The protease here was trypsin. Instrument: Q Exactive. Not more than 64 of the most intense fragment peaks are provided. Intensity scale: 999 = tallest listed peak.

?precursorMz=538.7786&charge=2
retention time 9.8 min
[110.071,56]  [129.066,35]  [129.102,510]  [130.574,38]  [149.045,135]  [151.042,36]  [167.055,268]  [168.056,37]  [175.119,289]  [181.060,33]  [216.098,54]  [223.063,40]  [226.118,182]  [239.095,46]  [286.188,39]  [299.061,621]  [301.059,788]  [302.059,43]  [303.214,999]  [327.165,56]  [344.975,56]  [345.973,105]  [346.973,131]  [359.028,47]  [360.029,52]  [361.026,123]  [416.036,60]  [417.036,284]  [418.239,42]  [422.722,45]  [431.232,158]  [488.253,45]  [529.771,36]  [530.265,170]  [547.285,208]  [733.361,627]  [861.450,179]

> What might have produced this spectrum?
TNKWEDKR, 0.99

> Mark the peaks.
y2 (303.214) | y5 (733.361) | y1 (175.119) | y4 (547.285) | y6 (861.450) | y6²⁺ (431.232) | b3-NH3 (327.165) | b2 (216.098) | y6-NH3²⁺ (422.722) | y7²⁺ (488.253) | y3 (418.239) | y2-NH3 (286.188) | precursor-H2O²⁺ (529.771)